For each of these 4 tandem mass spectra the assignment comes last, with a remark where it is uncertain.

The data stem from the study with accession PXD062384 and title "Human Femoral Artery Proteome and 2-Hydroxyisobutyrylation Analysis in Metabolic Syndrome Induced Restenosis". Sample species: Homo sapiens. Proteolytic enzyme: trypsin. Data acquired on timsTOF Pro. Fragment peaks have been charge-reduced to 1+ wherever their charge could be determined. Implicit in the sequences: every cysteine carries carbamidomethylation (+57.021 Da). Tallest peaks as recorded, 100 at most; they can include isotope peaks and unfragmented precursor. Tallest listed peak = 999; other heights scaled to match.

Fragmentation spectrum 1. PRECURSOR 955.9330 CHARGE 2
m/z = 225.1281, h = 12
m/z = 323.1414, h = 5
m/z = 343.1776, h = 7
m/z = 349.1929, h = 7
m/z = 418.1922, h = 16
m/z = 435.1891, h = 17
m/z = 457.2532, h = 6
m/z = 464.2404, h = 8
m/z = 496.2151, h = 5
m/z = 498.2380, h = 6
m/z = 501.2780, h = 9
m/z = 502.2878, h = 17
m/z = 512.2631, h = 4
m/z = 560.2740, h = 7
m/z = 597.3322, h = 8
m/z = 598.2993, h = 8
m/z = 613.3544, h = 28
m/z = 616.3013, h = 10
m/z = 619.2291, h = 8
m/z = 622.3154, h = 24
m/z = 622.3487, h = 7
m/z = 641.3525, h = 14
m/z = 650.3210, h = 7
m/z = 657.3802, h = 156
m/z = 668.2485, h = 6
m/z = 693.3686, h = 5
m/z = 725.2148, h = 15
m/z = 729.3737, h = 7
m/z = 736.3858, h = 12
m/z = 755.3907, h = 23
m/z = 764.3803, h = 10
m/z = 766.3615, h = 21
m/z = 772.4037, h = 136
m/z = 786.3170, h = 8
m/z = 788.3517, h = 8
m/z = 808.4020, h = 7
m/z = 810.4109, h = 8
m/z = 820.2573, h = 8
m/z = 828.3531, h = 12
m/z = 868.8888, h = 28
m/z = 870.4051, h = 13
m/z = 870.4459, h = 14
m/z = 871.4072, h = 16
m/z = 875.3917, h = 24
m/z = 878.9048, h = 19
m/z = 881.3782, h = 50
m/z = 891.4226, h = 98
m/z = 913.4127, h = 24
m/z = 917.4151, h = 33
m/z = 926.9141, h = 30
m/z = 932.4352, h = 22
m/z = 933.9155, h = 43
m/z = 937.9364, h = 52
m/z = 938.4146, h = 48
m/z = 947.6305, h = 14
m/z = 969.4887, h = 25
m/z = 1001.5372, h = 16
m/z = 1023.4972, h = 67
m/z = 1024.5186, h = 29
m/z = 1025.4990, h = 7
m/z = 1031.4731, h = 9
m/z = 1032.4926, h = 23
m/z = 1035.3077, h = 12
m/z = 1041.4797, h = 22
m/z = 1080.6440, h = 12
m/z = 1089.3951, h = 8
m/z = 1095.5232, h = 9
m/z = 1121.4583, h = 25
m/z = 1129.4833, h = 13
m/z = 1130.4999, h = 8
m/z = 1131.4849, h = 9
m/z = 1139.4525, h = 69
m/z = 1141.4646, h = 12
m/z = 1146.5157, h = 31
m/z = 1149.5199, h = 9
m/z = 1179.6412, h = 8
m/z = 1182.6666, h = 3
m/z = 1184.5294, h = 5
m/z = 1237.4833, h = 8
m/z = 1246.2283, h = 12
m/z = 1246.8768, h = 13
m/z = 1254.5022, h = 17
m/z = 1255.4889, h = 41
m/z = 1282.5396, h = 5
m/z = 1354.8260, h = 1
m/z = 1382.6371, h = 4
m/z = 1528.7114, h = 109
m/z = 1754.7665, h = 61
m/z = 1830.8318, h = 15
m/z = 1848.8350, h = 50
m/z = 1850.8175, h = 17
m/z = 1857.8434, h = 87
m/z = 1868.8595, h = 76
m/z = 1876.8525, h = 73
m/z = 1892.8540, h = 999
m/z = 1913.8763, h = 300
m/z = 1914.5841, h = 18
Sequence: VLQGMVDDGSDDRPAGTR + a sodium ion in place of a proton (+21.982 Da) (site open), 40%; else something unlisted, 60%
Peaks accounted for: 501.2780 (y5); 512.2631 (b5-NH3); 657.3802 (y6); 755.3907 (y7-NH3); 772.4037 (y7); 868.8888 (b17(2+)); 870.4051 (y8-NH3); 1031.4731 (y10); 1121.4583 (b11-H2O); 1129.4833 (y11-NH3); 1139.4525 (b11); 1146.5157 (y11); 1237.4833 (b12-NH3); 1254.5022 (b12)

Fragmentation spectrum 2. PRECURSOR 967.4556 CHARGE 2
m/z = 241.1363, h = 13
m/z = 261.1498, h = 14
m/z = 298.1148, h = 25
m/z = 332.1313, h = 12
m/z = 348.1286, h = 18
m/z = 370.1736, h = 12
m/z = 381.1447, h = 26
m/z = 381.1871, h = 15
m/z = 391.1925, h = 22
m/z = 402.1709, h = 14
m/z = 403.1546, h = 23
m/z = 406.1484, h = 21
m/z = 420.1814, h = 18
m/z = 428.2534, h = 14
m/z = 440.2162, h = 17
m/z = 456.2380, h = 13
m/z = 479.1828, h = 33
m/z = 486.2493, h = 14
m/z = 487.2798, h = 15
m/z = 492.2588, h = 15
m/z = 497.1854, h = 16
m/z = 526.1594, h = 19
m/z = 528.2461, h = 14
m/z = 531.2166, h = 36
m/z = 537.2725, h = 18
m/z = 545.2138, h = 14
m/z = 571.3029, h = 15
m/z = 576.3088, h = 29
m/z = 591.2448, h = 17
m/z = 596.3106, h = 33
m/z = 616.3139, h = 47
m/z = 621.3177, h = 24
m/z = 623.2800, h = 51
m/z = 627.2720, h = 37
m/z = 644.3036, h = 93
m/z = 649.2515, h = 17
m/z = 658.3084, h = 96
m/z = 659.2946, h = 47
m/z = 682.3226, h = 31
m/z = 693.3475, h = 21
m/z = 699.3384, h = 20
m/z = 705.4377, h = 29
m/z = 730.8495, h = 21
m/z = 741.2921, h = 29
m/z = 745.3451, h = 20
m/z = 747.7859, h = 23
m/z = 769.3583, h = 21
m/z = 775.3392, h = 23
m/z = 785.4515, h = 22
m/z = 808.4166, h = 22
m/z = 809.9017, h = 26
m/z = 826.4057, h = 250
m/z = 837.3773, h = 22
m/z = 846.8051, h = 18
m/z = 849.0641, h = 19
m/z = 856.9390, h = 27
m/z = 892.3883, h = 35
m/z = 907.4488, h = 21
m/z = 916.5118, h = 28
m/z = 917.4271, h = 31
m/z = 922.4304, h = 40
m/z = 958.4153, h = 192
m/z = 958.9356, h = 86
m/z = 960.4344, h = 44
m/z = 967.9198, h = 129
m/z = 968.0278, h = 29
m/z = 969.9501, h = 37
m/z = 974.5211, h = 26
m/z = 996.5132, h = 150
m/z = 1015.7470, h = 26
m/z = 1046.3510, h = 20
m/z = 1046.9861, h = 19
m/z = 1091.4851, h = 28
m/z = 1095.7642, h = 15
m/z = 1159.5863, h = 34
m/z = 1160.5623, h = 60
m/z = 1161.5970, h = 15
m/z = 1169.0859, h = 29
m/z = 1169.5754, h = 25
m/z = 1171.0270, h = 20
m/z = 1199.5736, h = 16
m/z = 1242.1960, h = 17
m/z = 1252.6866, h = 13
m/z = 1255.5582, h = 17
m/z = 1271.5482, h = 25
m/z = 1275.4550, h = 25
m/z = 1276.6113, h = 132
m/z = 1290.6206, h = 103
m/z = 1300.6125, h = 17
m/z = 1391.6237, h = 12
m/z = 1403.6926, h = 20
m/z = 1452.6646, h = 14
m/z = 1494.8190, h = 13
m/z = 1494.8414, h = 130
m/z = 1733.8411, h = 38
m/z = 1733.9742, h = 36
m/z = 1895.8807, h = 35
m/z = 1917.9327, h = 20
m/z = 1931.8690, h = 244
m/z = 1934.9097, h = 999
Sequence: NSNSQLMYGLPDSSHVGK, 90%
Formula: C81H128N24O29S
Bonds covered: 7 of 17
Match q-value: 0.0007
Protein's organism: Homo sapiens
Peptide ends: one end was not made by the enzyme
Peaks accounted for: 298.1148 (b3-H2O); 381.1871 (int. SHVG); 403.1546 (b4); 531.2166 (b5); 596.3106 (y6-H2O); 623.2800 (int. PDSSHV); 627.2720 (b6-NH3); 644.3036 (b6); 693.3475 (y13-H2O(2+)); 775.3392 (b7); 809.9017 (y15(2+)); 826.4057 (y8); 958.9356 (precursor-NH3(2+)); 996.5132 (y10); 1091.4851 (b10-NH3); 1159.5863 (y11); 1290.6206 (y12); 1403.6926 (y13)

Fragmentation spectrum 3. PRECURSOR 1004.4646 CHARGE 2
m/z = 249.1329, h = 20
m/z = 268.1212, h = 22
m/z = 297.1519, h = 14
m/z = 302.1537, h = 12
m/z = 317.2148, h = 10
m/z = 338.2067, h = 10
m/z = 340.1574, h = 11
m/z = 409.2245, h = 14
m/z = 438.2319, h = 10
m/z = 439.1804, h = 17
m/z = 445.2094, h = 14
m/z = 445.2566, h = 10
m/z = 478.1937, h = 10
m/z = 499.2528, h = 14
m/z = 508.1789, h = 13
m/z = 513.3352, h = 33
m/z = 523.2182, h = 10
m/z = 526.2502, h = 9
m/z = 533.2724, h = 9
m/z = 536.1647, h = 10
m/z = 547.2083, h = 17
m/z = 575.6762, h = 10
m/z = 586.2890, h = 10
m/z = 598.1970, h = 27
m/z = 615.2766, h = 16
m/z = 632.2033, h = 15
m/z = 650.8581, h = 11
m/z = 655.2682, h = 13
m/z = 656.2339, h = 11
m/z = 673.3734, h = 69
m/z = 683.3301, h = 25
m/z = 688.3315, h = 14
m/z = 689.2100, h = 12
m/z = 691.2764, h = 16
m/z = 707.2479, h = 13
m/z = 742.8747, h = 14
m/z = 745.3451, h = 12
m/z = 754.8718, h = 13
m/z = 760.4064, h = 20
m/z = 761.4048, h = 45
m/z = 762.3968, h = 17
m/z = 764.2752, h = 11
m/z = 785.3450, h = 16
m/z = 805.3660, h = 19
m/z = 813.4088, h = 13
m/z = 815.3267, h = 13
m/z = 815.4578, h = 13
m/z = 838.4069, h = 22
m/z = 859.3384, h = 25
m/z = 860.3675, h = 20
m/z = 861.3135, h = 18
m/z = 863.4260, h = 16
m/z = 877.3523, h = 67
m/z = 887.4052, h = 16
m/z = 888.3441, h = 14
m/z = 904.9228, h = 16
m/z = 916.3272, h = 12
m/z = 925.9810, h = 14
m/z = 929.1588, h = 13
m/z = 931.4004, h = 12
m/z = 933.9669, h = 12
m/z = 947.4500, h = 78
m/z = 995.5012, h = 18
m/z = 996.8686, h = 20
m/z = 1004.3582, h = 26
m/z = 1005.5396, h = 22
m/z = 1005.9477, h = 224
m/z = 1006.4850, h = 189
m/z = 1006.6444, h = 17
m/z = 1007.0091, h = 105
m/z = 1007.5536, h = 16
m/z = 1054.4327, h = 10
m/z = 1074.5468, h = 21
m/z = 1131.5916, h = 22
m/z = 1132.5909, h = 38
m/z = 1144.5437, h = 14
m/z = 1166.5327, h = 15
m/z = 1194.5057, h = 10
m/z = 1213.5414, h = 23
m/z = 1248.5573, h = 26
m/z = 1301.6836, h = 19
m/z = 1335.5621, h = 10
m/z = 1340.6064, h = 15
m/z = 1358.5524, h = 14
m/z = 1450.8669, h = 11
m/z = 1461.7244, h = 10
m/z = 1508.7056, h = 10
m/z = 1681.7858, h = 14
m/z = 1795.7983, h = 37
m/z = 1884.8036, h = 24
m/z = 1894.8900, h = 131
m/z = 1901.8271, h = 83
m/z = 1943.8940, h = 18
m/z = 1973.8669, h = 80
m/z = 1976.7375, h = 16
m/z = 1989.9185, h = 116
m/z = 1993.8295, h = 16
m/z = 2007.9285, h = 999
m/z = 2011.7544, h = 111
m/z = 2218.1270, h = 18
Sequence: NPN[Deamidated]GYCGLGGTGVSCPVGIK, 85%; else something unlisted, 15%
Formula: C84H134N24O29S2
Bonds covered: 11 of 19
Protein's organism: Homo sapiens
Peaks accounted for: 317.2148 (y3); 513.3352 (y5); 547.2083 (b5); 673.3734 (y6); 707.2479 (b6); 760.4064 (y7); 764.2752 (b7); 859.3384 (b8-H2O); 877.3523 (b8); 947.4500 (y19(2+)); 1074.5468 (y11); 1131.5916 (y12); 1248.5573 (b13); 1301.6836 (y14); 1335.5621 (b14); 1461.7244 (y15); 1681.7858 (y17); 2007.9285 (precursor)

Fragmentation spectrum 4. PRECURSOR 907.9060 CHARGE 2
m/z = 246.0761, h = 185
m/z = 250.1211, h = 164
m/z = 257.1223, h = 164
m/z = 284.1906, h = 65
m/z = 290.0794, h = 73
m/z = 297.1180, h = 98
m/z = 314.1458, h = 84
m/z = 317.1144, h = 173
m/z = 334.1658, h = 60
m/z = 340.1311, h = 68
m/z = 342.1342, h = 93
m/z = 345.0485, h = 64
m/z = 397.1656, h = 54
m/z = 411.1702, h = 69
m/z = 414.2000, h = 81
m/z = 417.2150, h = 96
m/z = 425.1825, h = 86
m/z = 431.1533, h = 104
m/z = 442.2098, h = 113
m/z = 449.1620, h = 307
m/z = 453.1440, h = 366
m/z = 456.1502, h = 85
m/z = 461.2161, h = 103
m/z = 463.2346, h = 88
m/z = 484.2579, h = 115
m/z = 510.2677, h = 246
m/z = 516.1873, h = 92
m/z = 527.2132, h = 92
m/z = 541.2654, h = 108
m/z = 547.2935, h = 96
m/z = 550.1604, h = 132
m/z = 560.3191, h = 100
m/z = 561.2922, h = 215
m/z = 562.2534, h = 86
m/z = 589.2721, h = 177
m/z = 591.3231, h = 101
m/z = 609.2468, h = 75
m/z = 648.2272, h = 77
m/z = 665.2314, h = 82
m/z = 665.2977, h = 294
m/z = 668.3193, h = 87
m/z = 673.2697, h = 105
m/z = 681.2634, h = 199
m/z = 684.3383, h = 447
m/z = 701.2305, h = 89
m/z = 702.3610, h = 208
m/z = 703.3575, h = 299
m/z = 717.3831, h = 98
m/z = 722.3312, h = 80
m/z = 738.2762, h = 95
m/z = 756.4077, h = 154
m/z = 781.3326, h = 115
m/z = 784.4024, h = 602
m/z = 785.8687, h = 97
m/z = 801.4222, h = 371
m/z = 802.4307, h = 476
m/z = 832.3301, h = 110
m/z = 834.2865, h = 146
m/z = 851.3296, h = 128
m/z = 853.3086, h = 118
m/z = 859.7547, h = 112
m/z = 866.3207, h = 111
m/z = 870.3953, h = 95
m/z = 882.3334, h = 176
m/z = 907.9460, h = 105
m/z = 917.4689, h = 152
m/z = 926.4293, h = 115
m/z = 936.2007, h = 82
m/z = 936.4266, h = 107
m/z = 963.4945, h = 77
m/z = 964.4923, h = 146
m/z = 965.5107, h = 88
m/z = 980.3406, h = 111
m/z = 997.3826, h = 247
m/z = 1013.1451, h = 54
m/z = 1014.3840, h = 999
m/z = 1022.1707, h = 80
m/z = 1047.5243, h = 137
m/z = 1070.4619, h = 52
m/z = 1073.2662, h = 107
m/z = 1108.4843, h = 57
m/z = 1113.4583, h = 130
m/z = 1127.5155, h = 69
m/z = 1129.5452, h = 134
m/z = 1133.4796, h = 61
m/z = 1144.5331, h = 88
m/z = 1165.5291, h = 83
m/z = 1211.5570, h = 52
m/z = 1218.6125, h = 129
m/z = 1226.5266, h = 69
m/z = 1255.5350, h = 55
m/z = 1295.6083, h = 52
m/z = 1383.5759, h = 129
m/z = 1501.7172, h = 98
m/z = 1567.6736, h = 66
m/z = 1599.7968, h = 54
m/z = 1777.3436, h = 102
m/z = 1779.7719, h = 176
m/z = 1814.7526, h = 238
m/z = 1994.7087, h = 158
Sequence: ANQQFLVYCEIDGSGN, 99%
Formula: C77H115N21O28S
Bonds covered: 8 of 15
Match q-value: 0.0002
Protein's organism: Homo sapiens
Peptide ends: one end was not made by the enzyme
Peaks accounted for: 297.1180 (b3-NH3); 314.1458 (b3); 317.1144 (y4-NH3); 425.1825 (b4-NH3); 431.1533 (y5-H2O); 442.2098 (b4); 449.1620 (y5); 453.1440 (int. YCE); 562.2534 (y6); 589.2721 (b5); 673.2697 (y7-H2O); 684.3383 (b6-H2O); 702.3610 (b6); 784.4024 (b7-NH3); 801.4222 (b7); 834.2865 (y8-NH3); 851.3296 (y8); 964.4923 (b8); 1014.3840 (y9); 1113.4583 (y10); 1226.5266 (y11)